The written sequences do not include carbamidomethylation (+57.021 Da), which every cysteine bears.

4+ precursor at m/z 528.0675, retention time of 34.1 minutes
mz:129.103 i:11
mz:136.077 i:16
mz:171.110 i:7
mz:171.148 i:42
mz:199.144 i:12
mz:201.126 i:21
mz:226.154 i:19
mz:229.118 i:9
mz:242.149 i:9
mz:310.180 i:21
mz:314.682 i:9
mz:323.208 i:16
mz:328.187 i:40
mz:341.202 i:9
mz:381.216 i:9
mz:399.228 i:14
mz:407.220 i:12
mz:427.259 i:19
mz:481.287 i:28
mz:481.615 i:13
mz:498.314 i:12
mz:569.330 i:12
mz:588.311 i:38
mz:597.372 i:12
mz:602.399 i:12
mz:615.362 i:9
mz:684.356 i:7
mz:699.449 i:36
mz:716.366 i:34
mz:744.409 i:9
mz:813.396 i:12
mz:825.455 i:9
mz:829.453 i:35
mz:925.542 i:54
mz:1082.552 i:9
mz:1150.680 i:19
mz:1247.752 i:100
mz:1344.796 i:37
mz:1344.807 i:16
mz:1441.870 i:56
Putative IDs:
* VVEVVAAPPPPKPEPVVTKR (99%)
PTMs: none; Chemical formula: C98H165N25O26; Calculated monoisotopic mass: 2108.2358 Da; Precursor error: +2.4 ppm; Intensity explained: 66%; Bonds covered: 11 of 19; Source protein: IF rod domain-containing protein (LOC109047310, A0A8C2BDE3); Precursor neutral mass: 2108.241 Da; Residues whose order the peaks leave open: V5-A6, P11-K12, P13-E14, V16-R20
Explained peaks: y11 = 1247.75; y13 = 1441.87; y8 = 925.54; a2 = 171.15; b3 = 328.19; y12 = 1344.80; y6 = 699.45; y13^3 = 481.29; int(VT) = 201.13; b3-H2O = 310.18; y10 = 1150.68; b4 = 427.26; int(PK) = 226.15; int(PPK) = 323.21; y5 = 602.40; b6 = 597.37; b2 = 199.14; int(VE) = 229.12; int(VAA) = 242.15; y11-H2O^2 = 615.36

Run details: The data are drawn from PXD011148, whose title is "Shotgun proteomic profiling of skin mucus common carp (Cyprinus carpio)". The sample was sourced from Cyprinus carpio. Conditions of this sample: material: skin mucus; treatment: Ichthyophthirius multifiliis exposure by cohabitation; time: 9 days post-exposure; group: exposed 9 days. Protease used: trypsin. Note that the instrument was TripleTOF 5600.